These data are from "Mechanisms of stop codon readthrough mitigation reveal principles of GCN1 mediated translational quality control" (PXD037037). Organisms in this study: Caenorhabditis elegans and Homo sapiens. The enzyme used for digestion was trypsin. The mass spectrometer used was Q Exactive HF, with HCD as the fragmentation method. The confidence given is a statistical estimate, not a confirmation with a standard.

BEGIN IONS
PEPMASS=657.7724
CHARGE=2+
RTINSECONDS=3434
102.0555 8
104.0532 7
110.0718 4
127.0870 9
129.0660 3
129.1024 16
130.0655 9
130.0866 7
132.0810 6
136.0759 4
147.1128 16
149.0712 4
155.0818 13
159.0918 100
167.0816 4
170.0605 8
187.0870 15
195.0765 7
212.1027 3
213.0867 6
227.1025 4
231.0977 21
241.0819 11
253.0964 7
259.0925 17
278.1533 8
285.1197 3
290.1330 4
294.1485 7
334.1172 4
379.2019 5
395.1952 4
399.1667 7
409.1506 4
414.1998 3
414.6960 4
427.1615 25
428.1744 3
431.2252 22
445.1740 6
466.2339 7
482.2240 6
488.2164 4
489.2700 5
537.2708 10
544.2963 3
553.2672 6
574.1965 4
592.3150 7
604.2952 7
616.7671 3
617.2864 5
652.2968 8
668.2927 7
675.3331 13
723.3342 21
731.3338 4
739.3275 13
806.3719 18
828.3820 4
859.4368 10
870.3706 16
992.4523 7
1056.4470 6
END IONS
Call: EEWM(ox)ADASTMK
How sure: very high
Formula: C54H83N13O21S2
Mass error: +2.6 ppm
Protein: Uncharacterized protein Y92H12BR.3 (Y92H12BR.3, Q9BPN8)
Location: 572-582
Stretches of unproven order: none
Annotation:
mz,ion
159.0918,Imm-W
427.1615,b3-H2O
231.0977,a2
723.3342,y7
806.3719,y8-CH4SO
259.0925,b2
147.1128,y1
129.1024,y1-H2O
870.3706,y8
241.0819,b2-H2O
537.2708,y5
278.1533,y2
102.0555,a1
652.2968,y6
104.0532,Imm-M
130.0866,y1-NH3
992.4523,y9-CH4SO
466.2339,y4
445.1740,b3
1056.4470,y9
379.2019,y3
574.1965,b4-H2O